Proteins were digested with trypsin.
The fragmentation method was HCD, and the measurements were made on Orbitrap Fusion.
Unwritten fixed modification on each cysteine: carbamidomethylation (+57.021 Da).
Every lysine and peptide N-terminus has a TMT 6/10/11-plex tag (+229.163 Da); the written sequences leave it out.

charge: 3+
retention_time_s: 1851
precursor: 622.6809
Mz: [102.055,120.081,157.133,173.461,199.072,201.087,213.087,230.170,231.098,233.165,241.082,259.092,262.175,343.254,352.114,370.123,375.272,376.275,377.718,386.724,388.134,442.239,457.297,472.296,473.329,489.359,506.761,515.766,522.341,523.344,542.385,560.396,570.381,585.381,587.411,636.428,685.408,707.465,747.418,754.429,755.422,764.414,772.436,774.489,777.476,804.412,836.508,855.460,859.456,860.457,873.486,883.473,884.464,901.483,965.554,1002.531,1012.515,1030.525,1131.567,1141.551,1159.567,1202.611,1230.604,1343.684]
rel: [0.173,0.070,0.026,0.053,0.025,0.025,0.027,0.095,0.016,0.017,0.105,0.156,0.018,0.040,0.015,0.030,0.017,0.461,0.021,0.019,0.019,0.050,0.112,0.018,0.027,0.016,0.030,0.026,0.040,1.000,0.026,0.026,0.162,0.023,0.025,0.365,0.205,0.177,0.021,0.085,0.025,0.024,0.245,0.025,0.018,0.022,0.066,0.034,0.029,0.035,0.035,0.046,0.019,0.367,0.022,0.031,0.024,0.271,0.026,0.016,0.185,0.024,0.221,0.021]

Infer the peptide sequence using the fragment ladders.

The precursor at m/z 622.6809 with charge 3+ has a neutral mass of 1865.021 Da.

The y series goes from the C-terminus, and its starting value is water plus a proton (19.018):
y1 376.275: +357.257 = K(+229.16)
y2 523.344: +147.069 = F
y3 636.428: +113.084 = L/I
y4 707.465: +71.037 = A
y5 836.508: +129.043 = E
y6 965.554: +129.046 = E
Remainder from the last y ion to MH+: 900.47 = residues not identified by this step

b series, read from the N-terminus, starting from a proton (1.007):
b1 343.254: +342.247 = L/I with the terminal +229.16
b2 457.297: +114.043 = N
b3 570.381: +113.084 = L/I
b4 685.408: +115.027 = maybe D
b5 772.436: +87.028 = S
b6 901.483: +129.047 = E
b7 1030.525: +129.042 = E
b8 1159.567: +129.042 = E
b9 1230.604: +71.037 = A
b10 1343.684: +113.080 = L/I
How far from the last b ion to MH+ minus water? 504.33 = a mass that would fit F + K(+229.16)

From these steps alone: LNL[gap 115.027]SEEEALFK. Mass does not tell L from I, so L stands for either.

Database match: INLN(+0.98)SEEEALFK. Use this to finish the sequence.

Gap 115.027 -> N(+0.98) (115.027)
The peptide's calculated mass is 1865.019 Da.

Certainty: 99%
Fragment matches:
- 102.055: E immonium
- 120.081: F immonium
- 201.087: int. EA
- 230.170: tag ion
- 231.098: int. EE-CO
- 241.082: int. EE-H2O
- 259.092: int. EE
- 262.175: y2++
- 343.254: b1+
- 370.123: int. EEE-H2O
- 376.275: y1+
- 388.134: int. EEE
- 457.297: b2+
- 523.344: y2+
- 542.385: a3+
- 570.381: b3+
- 636.428: y3+
- 685.408: b4+
- 707.465: y4+
- 754.429: b5-H2O+
- 772.436: b5+
- 836.508: y5+
- 873.486: a6+
- 883.473: b6-H2O+
- 884.464: b6-NH3+
- 901.483: b6+
- 965.554: y6+
- 1002.531: a7+
- 1012.515: b7-H2O+
- 1030.525: b7+
- 1131.567: a8+
- 1141.551: b8-H2O+
- 1159.567: b8+
- 1202.611: a9+
- 1230.604: b9+
- 1343.684: b10+